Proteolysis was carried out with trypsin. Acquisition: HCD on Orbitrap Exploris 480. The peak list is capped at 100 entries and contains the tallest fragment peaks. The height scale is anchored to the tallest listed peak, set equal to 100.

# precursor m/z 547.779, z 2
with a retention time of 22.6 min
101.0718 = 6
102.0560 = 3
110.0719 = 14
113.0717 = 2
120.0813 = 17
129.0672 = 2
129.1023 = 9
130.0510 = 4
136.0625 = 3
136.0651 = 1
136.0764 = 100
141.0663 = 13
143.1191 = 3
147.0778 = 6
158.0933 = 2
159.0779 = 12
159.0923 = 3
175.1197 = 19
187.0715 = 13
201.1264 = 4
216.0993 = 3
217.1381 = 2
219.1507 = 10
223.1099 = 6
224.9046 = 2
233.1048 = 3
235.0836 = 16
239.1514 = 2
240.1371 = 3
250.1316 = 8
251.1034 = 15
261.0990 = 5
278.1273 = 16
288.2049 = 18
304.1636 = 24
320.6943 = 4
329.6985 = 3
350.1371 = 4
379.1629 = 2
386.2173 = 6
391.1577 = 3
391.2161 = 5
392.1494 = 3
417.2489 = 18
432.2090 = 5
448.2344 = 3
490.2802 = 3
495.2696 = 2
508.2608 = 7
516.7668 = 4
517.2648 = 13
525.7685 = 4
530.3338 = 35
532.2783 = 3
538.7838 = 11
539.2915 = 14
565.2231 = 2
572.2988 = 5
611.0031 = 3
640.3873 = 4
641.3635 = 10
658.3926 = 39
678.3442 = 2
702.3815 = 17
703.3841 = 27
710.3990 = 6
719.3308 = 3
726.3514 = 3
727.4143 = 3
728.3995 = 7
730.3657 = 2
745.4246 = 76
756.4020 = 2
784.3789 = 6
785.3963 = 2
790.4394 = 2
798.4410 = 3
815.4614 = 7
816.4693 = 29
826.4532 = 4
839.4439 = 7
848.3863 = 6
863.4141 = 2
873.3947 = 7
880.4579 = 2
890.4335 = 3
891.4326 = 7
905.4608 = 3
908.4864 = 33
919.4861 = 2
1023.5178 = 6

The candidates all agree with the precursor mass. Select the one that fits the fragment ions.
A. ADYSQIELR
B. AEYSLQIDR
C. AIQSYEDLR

The peptide is ADYSQIELR (A). A count of matched b and y ions gives 12 for A, 2 for B and 4 for C.

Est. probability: 99%
Assigned peaks: imm(Q) at 101.07; imm(E) at 102.06; imm(Y) at 136.08; y1-NH3 at 158.09; a2 at 159.08; y1 at 175.12; b2 at 187.07; int(SQ) at 216.10; int(YS-CO) at 223.11; int(YS) at 251.10; y2 at 288.20; y5-H2O++ at 320.69; y5++ at 329.70; b3 at 350.14; int(YSQ) at 379.16; y3 at 417.25; y4 at 530.33; b5 at 565.22; y5-H2O at 640.39; y5-NH3 at 641.36; y5 at 658.39; y6-H2O at 727.41; y6-NH3 at 728.40; y6 at 745.42; y7 at 908.49; y8 at 1023.52